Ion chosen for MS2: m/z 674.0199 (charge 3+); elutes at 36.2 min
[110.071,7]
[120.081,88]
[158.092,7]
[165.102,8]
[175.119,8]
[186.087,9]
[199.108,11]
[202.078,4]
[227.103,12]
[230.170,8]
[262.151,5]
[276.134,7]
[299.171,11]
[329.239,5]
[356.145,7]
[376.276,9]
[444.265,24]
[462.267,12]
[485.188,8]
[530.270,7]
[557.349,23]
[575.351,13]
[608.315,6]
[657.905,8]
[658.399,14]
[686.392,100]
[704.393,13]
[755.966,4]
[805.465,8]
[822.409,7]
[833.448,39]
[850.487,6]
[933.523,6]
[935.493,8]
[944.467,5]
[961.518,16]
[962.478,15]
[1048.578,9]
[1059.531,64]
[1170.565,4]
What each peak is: 120.081 [imm(F)], 158.092 [y1-NH3], 175.119 [y1], 199.108 [PE-CO internal], 227.103 [PE internal], 230.170 [intact tag], 262.151 [y2], 276.134 [FQ internal], 329.239 [b1], 356.145 [PEE internal], 444.265 [b2], 462.267 [y4], 485.188 [PEEE internal], 530.270 [y9^2], 557.349 [b3], 575.351 [y5], 658.399 [a4], 686.392 [b4], 704.393 [y6], 933.523 [a6], 944.467 [y8-H2O], 961.518 [b6], 962.478 [y8], 1059.531 [y9], 1170.565 [y10-NH3]
Sequence: [TMT6plex]-VDLEFQPEEEITVSR
Confidence: 99%
Mods: a TMT 6/10/11-plex tag on the N-terminus; Chemical formula: C86[13C]4H143N20[15N]O31; Precursor error: +0.8 ppm; Share of listed intensity explained: 77%; Cleavages seen: 11 of 14; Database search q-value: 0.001; Observed mass: 2019.038 Da

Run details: Biological source: Chryseobacterium sp. P567. Conditions of this sample: strain: WX1; material: cells; time: 24 h; medium: doxycycline degradation medium. The proteins were cleaved with trypsin. The instrument in this experiment was Orbitrap Exploris 480; ions were fragmented by HCD.